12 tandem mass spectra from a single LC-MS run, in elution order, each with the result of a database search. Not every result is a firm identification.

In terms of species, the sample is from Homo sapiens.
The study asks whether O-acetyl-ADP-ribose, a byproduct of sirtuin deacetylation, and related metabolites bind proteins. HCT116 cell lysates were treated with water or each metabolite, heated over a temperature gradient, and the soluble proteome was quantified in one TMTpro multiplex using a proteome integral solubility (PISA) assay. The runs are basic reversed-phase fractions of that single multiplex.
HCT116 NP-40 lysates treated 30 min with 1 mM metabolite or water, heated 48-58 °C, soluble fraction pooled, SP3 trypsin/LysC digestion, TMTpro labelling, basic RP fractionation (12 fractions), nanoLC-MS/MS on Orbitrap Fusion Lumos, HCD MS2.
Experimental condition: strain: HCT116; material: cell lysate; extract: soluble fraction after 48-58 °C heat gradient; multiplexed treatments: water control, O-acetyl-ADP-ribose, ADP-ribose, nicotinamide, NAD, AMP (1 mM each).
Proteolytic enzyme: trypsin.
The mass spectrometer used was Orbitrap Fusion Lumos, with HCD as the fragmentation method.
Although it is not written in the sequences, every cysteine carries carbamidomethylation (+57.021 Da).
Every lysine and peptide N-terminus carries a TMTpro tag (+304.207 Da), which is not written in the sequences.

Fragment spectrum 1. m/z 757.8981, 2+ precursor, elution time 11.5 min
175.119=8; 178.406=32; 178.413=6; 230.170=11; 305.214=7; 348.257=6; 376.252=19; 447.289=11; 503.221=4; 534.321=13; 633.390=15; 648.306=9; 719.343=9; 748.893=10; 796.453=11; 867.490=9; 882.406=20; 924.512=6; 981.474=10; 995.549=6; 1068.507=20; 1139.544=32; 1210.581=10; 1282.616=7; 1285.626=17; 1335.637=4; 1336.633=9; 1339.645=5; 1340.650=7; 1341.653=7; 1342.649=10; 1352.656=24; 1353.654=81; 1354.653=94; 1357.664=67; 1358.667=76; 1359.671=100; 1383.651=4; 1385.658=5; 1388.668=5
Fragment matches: 175.119 -> y1; 648.306 -> y8; 719.343 -> y9; 882.406 -> y10; 981.474 -> y11; 1068.507 -> y12; 1139.544 -> y13; 376.252 -> b1; 447.289 -> b2; 534.321 -> b3; 633.390 -> b4; 796.453 -> b5; 867.490 -> b6; 924.512 -> b7; 995.549 -> b8; 503.221 -> y6-NH3; 348.257 -> a1; 748.893 -> p-H2O++; 305.214 -> intact tag
Peptide call: AASVYAGAGGSGSR, probability 99%
Mass error: +0.5 ppm; Backbone bonds with an ion: 9 of 13; Protein: Keratin, type I cytoskeletal 18 (KRT18, P05783)

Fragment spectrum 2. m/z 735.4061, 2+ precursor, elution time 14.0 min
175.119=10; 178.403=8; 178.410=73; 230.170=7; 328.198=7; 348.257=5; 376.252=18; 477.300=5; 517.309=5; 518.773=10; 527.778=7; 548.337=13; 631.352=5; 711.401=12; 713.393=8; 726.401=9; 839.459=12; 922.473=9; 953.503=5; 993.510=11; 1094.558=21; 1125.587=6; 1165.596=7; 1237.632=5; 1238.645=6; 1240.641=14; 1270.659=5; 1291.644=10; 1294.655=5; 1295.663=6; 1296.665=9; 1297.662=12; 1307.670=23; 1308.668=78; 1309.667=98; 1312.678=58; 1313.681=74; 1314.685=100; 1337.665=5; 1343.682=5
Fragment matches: 175.119 -> y1; 517.309 -> y5; 631.352 -> y6; 922.473 -> y8; 993.510 -> y9; 1094.558 -> y10; 376.252 -> b1; 477.300 -> b2; 548.337 -> b3; 711.401 -> b4; 839.459 -> b5; 953.503 -> b6; 1125.587 -> b8; 328.198 -> y3-NH3; 348.257 -> a1; 726.401 -> p-H2O++
Peptide call: ATAYQNTALGR, probability 99%
Mass error: +1.2 ppm; Backbone bonds with an ion: 8 of 10; Protein: Mitochondrial-processing peptidase subunit beta (PMPCB, O75439)

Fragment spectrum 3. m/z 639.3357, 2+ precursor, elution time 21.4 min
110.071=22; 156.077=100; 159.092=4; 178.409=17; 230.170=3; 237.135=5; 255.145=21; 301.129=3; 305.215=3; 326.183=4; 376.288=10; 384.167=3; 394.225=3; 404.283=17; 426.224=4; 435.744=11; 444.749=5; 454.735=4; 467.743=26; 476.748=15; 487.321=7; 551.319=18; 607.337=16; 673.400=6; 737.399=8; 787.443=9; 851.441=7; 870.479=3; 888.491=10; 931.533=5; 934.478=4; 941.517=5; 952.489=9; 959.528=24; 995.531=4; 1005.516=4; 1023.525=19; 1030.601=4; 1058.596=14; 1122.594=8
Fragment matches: 156.077 -> y1; 255.145 -> y2; 326.183 -> y3; 404.283 -> b1; 551.319 -> b2; 737.399 -> b3; 851.441 -> b4; 952.489 -> b5; 1023.525 -> b6; 1122.594 -> b7; 237.135 -> y2-H2O; 487.321 -> b2-CH4SO; 673.400 -> b3-CH4SO; 787.443 -> b4-CH4SO; 888.491 -> b5-CH4SO; 934.478 -> b5-H2O; 959.528 -> b6-CH4SO; 1005.516 -> b6-H2O; 1058.596 -> b7-CH4SO; 376.288 -> a1; 995.531 -> a6; 607.337 -> p-CH4SO++; 301.129 -> internal WN; 110.071 -> H immonium; 159.092 -> W immonium; 305.215 -> intact tag
Peptide call: VM[Oxidation]WNTAVH, probability 99%
Mass error: +0.8 ppm; Backbone bonds with an ion: 7 of 7; Protein: Glutathione reductase, mitochondrial (GSR, P00390)

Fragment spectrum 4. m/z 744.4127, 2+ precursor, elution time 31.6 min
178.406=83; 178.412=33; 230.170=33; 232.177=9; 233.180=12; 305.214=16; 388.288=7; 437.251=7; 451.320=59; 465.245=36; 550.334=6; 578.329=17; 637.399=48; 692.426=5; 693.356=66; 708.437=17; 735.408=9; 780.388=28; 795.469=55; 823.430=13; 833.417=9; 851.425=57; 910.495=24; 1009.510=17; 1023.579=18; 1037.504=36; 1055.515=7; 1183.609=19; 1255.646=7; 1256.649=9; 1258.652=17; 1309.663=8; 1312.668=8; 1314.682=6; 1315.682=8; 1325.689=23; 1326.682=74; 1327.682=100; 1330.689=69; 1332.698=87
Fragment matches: 451.320 -> y1; 637.399 -> y2; 708.437 -> y3; 795.469 -> y4; 910.495 -> y5; 1023.579 -> y6; 465.245 -> b1; 578.329 -> b2; 693.356 -> b3; 780.388 -> b4; 851.425 -> b5; 1037.504 -> b6; 833.417 -> b5-H2O; 437.251 -> a1; 550.334 -> a2; 823.430 -> a5; 1009.510 -> a6; 735.408 -> p-H2O++; 305.214 -> intact tag
Peptide call: CLDSAWK, probability 99%
Mass error: +0.6 ppm; Backbone bonds with an ion: 6 of 6; Protein: Alpha-2-macroglobulin (A2M, Q7SIH1)

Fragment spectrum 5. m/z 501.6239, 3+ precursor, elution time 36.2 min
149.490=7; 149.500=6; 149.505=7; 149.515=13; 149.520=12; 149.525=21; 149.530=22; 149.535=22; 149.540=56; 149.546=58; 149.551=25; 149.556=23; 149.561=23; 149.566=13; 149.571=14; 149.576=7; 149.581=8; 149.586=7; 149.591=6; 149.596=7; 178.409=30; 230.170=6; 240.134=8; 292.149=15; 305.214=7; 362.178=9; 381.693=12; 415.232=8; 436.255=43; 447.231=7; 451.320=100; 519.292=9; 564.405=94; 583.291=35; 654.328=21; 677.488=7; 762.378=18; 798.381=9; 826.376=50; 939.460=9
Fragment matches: 451.320 -> y1; 564.405 -> y2; 677.488 -> y3; 436.255 -> b1; 583.291 -> b2; 654.328 -> b3; 826.376 -> b5; 939.460 -> b6; 519.292 -> b2-CH4SO; 762.378 -> b5-CH4SO; 798.381 -> a5; 305.214 -> intact tag
Peptide call: MM[Oxidation]AN[Deamidated]GILK, probability 95%
Mass error: +0.3 ppm; Backbone bonds with an ion: 6 of 7; Protein: Adenosylhomocysteinase (AHCY, P23526)

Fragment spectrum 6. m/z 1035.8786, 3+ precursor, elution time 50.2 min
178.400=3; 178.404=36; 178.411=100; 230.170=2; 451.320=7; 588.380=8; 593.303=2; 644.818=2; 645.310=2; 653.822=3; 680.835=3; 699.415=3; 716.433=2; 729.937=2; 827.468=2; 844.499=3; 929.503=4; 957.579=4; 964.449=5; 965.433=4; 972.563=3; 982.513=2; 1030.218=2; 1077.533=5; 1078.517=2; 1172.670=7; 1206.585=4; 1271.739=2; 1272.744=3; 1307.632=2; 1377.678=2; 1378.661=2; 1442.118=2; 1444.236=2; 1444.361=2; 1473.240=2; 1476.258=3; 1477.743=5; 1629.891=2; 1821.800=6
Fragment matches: 451.320 -> y1; 588.380 -> y2; 716.433 -> y3; 844.499 -> y4; 957.579 -> y5; 1172.670 -> y7; 1271.739 -> y8; 593.303 -> b2; 964.449 -> b5; 1077.533 -> b6; 1206.585 -> b7; 1307.632 -> b8; 1378.661 -> b9; 699.415 -> y3-NH3; 827.468 -> y4-NH3; 1272.744 -> y8 iso1
Peptide call: CQNEQLQ[Deamidated]TAVTQQVSQIQQHK, probability 35%; else CQNEQLQTAVTQ[Deamidated]QVSQIQQHK, probability 20%; else CQNEQLQTAVTQQ[Deamidated]VSQIQQHK, probability 15%; else CQN[Deamidated]EQLQTAVTQQVSQIQQHK, probability 10%
Same sequence; the site is what is uncertain.
Protein: General vesicular transport factor p115 (USO1, O60763)

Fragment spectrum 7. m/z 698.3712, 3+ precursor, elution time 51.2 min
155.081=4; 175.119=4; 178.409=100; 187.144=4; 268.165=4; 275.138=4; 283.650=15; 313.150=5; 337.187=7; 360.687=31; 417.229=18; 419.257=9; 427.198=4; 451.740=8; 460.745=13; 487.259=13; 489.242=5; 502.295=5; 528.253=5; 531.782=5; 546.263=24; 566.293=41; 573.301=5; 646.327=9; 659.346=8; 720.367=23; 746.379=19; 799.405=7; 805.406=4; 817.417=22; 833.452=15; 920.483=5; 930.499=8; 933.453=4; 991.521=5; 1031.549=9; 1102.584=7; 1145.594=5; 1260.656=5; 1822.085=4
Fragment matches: 175.119 -> y1; 489.242 -> y5; 546.263 -> y6; 659.346 -> y7; 746.379 -> y8; 817.417 -> y9; 930.499 -> y10; 1031.549 -> y11; 1102.584 -> y12; 1260.656 -> y14; 419.257 -> b1; 566.293 -> b2; 720.367 -> b4; 833.452 -> b5; 920.483 -> b6; 991.521 -> b7; 528.253 -> y6-H2O; 799.405 -> y9-H2O; 502.295 -> b2-CH4SO; 1145.594 -> b9-H2O; 155.081 -> internal PG; 268.165 -> internal PGL
Peptide call: NM[Oxidation]PGLSAATLASLGGT[Dehydrated]SSR, probability 35%; else NM[Oxidation]PGLSAATLASLGGTSS[Dehydrated]R, probability 25%; else NM[Oxidation]PGLSAATLASLGGTS[Dehydrated]SR, probability 25%
Same sequence; the site is what is uncertain.
Protein: Leucine-rich repeat flightless-interacting protein 1 (LRRFIP1, Q32MZ4)

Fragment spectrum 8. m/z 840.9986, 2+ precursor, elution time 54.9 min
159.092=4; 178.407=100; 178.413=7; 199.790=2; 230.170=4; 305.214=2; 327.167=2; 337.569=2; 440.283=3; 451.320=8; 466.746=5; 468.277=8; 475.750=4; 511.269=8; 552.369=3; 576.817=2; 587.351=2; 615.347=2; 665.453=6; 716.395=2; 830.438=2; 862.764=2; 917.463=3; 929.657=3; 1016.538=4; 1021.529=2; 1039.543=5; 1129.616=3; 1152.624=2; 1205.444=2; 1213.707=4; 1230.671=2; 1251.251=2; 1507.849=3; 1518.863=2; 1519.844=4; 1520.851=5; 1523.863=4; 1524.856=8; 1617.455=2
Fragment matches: 451.320 -> y1; 552.369 -> y2; 665.453 -> y3; 1213.707 -> y8; 468.277 -> b1; 615.347 -> b2; 716.395 -> b3; 830.438 -> b4; 917.463 -> b5; 1016.538 -> b6; 1129.616 -> b7; 1230.671 -> b8; 440.283 -> a1; 587.351 -> a2; 305.214 -> intact tag
Peptide call: YFTNSVLTK, probability 99%
Mass error: +4.9 ppm; Backbone bonds with an ion: 8 of 8; Protein: Nucleosome assembly protein 1-like 4 (NAP1L4, Q99733)

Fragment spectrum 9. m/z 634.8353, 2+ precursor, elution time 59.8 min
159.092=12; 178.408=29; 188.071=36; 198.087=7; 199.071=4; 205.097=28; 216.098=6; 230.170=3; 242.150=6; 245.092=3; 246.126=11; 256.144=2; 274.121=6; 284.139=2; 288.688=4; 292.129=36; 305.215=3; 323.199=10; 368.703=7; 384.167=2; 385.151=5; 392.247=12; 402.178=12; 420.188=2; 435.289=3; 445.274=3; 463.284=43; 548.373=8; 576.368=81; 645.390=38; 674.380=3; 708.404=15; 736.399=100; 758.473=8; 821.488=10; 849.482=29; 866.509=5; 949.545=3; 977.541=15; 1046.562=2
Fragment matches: 205.097 -> y1; 292.129 -> y2; 420.188 -> y3; 392.247 -> b1; 463.284 -> b2; 576.368 -> b3; 736.399 -> b4; 849.482 -> b5; 977.541 -> b6; 274.121 -> y2-H2O; 402.178 -> y3-H2O; 445.274 -> b2-H2O; 1046.562 -> b7-H2O; 435.289 -> a2; 548.373 -> a3; 708.404 -> a4; 821.488 -> a5; 949.545 -> a6; 198.087 -> internal QS-H2O; 216.098 -> internal QS; 242.150 -> internal IQ; 159.092 -> W immonium; 305.215 -> intact tag
Peptide call: SAICIQSW, probability 99%
Mass error: +0.4 ppm; Backbone bonds with an ion: 7 of 7; Protein: Unconventional myosin-Ic (MYO1C, O00159)

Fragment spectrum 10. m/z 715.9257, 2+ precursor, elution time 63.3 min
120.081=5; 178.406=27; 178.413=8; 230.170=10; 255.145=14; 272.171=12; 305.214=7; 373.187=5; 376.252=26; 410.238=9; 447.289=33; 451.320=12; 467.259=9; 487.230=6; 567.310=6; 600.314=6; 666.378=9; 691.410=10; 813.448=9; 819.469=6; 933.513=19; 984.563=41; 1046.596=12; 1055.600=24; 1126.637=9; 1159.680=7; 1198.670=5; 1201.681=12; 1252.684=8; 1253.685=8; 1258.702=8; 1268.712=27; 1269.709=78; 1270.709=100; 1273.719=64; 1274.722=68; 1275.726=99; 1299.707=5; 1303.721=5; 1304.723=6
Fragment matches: 272.171 -> y2; 984.563 -> y8; 1055.600 -> y9; 376.252 -> b1; 447.289 -> b2; 691.410 -> b4; 819.469 -> b5; 933.513 -> b6; 1046.596 -> b7; 1159.680 -> b8; 255.145 -> y2-NH3; 373.187 -> internal PFQ; 487.230 -> internal PFQN; 600.314 -> internal PFQNI; 120.081 -> F immonium; 305.214 -> intact tag
Peptide call: AAPFQNILPR, probability 99%
Mass error: +0.2 ppm; Backbone bonds with an ion: 7 of 9

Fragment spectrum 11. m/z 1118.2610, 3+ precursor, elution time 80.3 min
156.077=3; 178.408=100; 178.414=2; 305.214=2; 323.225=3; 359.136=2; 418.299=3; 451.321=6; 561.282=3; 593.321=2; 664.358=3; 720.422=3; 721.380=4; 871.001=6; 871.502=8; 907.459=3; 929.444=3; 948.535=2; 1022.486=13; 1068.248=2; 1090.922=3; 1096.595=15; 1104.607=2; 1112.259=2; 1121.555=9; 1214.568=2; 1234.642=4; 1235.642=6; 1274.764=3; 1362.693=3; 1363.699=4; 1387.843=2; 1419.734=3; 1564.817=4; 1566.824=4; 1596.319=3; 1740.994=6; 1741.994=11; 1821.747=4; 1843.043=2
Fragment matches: 451.321 -> y1; 720.422 -> y4; 1740.994 -> y13; 871.001 -> y13++; 593.321 -> b4; 664.358 -> b5; 721.380 -> b6; 907.459 -> b7; 1022.486 -> b8; 1121.555 -> b9; 1234.642 -> b10; 1362.693 -> b11; 359.136 -> internal GWD; 305.214 -> intact tag; 871.502 -> y13++ iso1; 1235.642 -> b10 iso1; 1363.699 -> b11 iso1; 1741.994 -> y13 iso1
Peptide call: GSGSAGWDVIQM[Oxidation]TPQEIAVNLRPGDK with an M+2 precursor, probability 85%
Backbone bonds with an ion: 11 of 25; Protein: Integrin beta-5 (ITGB5, P18084)

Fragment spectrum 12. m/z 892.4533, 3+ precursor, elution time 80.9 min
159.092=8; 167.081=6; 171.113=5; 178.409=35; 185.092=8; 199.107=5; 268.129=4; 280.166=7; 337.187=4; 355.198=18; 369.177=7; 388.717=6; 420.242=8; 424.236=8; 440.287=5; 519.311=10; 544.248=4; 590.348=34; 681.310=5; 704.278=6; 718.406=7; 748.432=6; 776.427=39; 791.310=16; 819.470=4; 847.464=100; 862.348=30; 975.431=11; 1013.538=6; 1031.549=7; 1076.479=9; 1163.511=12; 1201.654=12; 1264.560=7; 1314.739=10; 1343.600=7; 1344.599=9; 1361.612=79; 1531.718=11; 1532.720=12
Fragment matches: 544.248 -> y5; 704.278 -> y6; 791.310 -> y7; 862.348 -> y8; 975.431 -> y9; 1076.479 -> y10; 1163.511 -> y11; 1264.560 -> y12; 1361.612 -> y13; 681.310 -> y13++; 1531.718 -> y15; 420.242 -> b1; 519.311 -> b2; 590.348 -> b3; 776.427 -> b4; 847.464 -> b5; 1031.549 -> b7; 1201.654 -> b9; 1314.739 -> b10; 1343.600 -> y13-H2O; 1013.538 -> b7-H2O; 748.432 -> a4; 819.470 -> a5; 167.081 -> internal PS-H2O; 171.113 -> internal VA; 185.092 -> internal PS; 199.107 -> internal PT; 355.198 -> internal PSIG; 159.092 -> W immonium; 1344.599 -> y13-H2O iso1; 1532.720 -> y15 iso1
Peptide call: DVAWAPSIGLPTSTIASCSQD[Dehydrated]GR, probability 55%; else DVAWAPSIGLPTSTIASCS[Dehydrated]QDGR, probability 30%
Same sequence; the site is what is uncertain.
Protein: Protein SEC13 homolog (SEC13, P55735)